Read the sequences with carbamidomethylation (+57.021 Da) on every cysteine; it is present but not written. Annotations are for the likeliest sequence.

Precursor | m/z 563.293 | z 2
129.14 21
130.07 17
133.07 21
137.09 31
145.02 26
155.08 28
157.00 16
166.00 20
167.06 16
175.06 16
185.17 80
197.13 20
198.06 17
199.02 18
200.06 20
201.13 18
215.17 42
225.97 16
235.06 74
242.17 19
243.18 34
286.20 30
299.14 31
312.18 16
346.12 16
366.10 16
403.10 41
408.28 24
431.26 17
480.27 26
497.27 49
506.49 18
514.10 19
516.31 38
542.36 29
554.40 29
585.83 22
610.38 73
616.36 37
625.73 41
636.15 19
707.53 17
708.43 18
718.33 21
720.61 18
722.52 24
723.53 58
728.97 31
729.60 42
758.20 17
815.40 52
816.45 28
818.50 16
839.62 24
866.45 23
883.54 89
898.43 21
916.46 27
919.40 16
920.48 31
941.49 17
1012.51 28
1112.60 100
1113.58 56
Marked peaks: 155.08 y1; 497.27 y4; 610.38 y5; 723.53 y6; 883.54 y7; 1012.51 y8; 243.18 b2; 403.10 b3; 516.31 b4; 137.09 y1-H2O; 480.27 y4-NH3; 866.45 y7-NH3; 215.17 a2; 554.40 prec-H2O²⁺
Proposed peptide: LECLLNNNK[+8.0142]
Conf.: 99%
Modifications: a heavy SILAC label on K9
Formula: C40[13C]6H80N12[15N]2O16S
Share of listed intensity explained: 30%
From protein: DDB1- and CUL4-associated factor 7 (DCAF7, P61962)
Species: Homo sapiens
Precursor neutral mass: 1124.571 Da
Order taken from the database: none

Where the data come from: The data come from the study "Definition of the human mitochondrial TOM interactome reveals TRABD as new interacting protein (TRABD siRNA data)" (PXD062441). Material from Homo sapiens was analysed. Sample conditions: strain: HEK293 Flp-In T-REx; material: whole cell lysate; medium: SILAC DMEM high glucose with 10% dialyzed FBS; time: 72 h after siRNA transfection; silac mix: TRABD siRNA versus non-targeting siRNA. Digestion was done with trypsin. Fragmentation was carried out by HCD, with Orbitrap Ascend as the instrument. Low-resolution MS/MS; allow 0.5 m/z on fragment masses.